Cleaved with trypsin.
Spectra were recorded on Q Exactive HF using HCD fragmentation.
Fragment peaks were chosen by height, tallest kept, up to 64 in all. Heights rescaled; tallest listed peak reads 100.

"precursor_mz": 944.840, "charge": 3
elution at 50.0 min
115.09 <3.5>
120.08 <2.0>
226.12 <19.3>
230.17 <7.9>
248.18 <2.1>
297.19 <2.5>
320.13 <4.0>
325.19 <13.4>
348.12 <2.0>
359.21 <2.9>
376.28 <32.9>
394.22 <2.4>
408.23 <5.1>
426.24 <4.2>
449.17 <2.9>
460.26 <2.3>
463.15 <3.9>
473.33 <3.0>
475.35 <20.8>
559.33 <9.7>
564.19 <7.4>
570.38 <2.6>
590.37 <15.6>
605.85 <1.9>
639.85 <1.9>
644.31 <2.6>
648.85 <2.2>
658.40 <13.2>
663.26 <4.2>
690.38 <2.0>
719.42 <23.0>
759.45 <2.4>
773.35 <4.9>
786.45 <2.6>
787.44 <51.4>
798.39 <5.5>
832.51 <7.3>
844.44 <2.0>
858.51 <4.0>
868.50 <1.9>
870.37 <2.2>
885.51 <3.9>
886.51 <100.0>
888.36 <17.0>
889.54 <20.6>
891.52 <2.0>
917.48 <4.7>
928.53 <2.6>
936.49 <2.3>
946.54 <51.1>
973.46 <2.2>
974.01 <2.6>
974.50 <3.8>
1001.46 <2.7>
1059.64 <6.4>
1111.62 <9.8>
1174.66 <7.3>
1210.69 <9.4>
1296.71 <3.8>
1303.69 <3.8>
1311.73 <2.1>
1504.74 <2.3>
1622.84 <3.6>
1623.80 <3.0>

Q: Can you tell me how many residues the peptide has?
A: 21 amino acid residues.

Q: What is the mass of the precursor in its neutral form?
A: 2831.498 Da, found by subtracting 1.00728 from the m/z and multiplying the difference by 3.

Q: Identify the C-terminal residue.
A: Lysine (K).

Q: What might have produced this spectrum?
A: [TMT6plex]-ETVVEVPQVTW[Dioxidation]EDIGGLEDVK[TMT6plex]
Match confidence: fairly confident

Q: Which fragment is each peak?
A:
886.51  b6
787.44  b5
946.54  y7
376.28  y1
719.42  y4
475.35  y2
226.12  int PQ
590.37  y3
325.19  int VPQ
658.40  b4
1111.62  b8
559.33  b3
1210.69  b9
230.17  cleaved tag
564.19  int TW[Dioxidation]ED
832.51  y5
1174.66  y9
773.35  int PQVTW[Dioxidation]E
426.24  int PQVT
320.13  int TW[Dioxidation]
858.51  a6
463.15  int W[Dioxidation]ED
1303.69  y10
449.17  int TW[Dioxidation]E
359.21  b1
644.31  int PQVTW[Dioxidation]
974.01  y15²⁺
928.53  y7-H2O
759.45  a5
1504.74  y11-NH3
460.26  b2
1311.73  b10
348.12  int W[Dioxidation]E
868.50  b6-H2O

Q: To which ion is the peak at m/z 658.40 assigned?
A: Ion b4 is the peak at m/z 658.40: the first 4 residues (ETVV), charge 1+.